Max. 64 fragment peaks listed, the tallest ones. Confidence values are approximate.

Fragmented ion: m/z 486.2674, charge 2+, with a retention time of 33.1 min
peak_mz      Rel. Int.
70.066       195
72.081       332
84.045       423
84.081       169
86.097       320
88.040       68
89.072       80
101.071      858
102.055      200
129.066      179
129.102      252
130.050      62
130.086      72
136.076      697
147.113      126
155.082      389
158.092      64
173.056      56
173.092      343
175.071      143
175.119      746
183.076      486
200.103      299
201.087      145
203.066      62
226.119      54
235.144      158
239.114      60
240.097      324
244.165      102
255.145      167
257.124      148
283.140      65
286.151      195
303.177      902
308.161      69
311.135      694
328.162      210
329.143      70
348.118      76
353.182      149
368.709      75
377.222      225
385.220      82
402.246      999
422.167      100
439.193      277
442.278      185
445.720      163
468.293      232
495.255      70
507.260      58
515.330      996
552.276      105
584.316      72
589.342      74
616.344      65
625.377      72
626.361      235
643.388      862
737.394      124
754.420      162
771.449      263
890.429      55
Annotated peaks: 72.081 [immonium V] | 84.045 [immonium E-H2O] | 86.097 [immonium L/I] | 101.071 [immonium Q] | 102.055 [a1] | 158.092 [y1-NH3] | 173.092 [a2] | 175.119 [y1] | 183.076 [b2-H2O] | 200.103 [int. AQ] | 201.087 [b2] | 257.124 [int. QQ] | 286.151 [y2-NH3] | 303.177 [y2] | 311.135 [b3-H2O] | 328.162 [int. AQQ] | 329.143 [b3] | 385.220 [y3-NH3] | 402.246 [y3] | 439.193 [b4-H2O] | 515.330 [y4] | 552.276 [b5-H2O] | 626.361 [y5-NH3] | 643.388 [y5] | 754.420 [y6-NH3] | 771.449 [y6]
Suggested sequence: EAQQLVQR
P(correct): 99%
Alternative assignments: nothing close
Elemental formula: C40H70N14O14
Calculated mass: 970.5196 Da
Precursor error: +0.7 ppm
Matched intensity: 66%
Bond coverage: 6 of 7
Protein match: Beta-adrenergic receptor kinase 1 (Grk2, Q99MK8)
Residues: 653-660
Protein's organism: Mus musculus
Measured neutral mass: 970.520 Da
Order taken from the database: E1-A2

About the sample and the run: Source organism: Mus musculus. Sample conditions: material: whole brain lysate immunoprecipitate; treatment: anti-Gαo IP, GDP; dose: 100 µM nucleotide; extract: gel plug in-gel tryptic digest. Proteins were digested with trypsin. Run on Q Exactive Plus.